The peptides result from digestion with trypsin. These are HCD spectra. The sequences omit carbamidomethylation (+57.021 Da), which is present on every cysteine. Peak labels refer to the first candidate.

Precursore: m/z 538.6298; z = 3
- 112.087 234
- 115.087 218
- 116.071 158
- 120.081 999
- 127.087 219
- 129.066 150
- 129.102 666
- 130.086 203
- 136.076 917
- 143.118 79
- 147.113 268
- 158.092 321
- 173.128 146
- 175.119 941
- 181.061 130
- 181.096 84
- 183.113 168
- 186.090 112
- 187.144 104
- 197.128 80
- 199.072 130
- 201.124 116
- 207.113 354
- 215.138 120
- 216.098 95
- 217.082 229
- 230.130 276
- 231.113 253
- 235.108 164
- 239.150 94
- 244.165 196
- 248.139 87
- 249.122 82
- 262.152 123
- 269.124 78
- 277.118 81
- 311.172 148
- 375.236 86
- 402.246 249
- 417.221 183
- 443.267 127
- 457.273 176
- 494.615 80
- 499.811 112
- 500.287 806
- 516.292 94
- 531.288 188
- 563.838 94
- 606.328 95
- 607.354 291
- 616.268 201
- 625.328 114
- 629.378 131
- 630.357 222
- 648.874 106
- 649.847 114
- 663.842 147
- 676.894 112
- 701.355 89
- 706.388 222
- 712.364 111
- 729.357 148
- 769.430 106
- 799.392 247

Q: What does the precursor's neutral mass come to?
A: Evaluating 3 × (m/z − 1.00728) gives 1612.868 Da.

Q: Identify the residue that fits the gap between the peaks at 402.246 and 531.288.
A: gap=129.042; residue=glutamate (E); residue mass=129.043

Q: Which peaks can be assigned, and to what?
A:
y(1)+ +R 175.119
y(4)+ +GGL 402.246
y(5)+ +E 531.288
y(6)+ +V 630.357
y(8)++ +VR 443.267
y(9)++ +I 499.811
y(10)++ +Q 563.838
y(11)++ +S 607.354
y(12)+++ +R 457.273
y(13)+++ +E 500.287
b(5)+ 616.268
b(6)+ +I 729.357
b(12)++ 663.842
y(1)-NH3+ 158.092
y(7)-NH3+ 769.430
y(12)-NH3++ 676.894
a(2)+ 217.082
a(6)+ 701.355
Imm-R-NH3 112.087

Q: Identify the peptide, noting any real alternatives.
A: DERSQIVRVEGGLR (confidence 99%)